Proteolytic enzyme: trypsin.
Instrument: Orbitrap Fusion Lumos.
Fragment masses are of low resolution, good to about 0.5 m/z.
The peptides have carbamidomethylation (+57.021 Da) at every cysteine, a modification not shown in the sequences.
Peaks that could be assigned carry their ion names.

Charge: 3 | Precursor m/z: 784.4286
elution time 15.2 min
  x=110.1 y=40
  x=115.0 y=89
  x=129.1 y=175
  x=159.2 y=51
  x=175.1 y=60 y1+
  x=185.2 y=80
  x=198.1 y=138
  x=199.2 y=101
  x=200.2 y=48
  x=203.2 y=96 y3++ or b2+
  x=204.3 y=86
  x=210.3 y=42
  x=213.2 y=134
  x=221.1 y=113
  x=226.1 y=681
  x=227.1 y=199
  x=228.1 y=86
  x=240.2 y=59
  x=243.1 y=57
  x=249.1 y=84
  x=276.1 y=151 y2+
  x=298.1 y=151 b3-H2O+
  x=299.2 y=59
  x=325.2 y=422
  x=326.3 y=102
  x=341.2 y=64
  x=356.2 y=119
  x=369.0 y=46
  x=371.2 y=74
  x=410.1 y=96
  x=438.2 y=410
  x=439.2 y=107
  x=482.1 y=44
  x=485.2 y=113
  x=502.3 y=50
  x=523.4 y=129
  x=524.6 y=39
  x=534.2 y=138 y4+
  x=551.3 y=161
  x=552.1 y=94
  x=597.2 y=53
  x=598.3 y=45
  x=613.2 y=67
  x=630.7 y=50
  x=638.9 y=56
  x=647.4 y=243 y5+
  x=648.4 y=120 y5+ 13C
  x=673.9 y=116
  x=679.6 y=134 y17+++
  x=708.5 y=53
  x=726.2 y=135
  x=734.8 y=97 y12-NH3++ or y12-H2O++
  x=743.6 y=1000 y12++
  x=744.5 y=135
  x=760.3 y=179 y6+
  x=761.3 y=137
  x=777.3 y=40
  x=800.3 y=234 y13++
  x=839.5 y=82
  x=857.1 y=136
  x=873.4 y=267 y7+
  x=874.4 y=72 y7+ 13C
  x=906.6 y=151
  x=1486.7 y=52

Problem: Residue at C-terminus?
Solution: Arginine (R).

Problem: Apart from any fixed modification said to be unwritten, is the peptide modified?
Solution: None.

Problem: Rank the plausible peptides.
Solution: DSIPQVLLPEEEKLIIEETR - near certain

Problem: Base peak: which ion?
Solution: m/z 743.6 = y12++; the last 12 residues (PEEEKLIIEETR), charge 2+.

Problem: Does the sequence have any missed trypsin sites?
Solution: 1, after K13.

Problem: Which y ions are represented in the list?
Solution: y1, y2, y4, y5, y6, y7, y12, y13 and y17.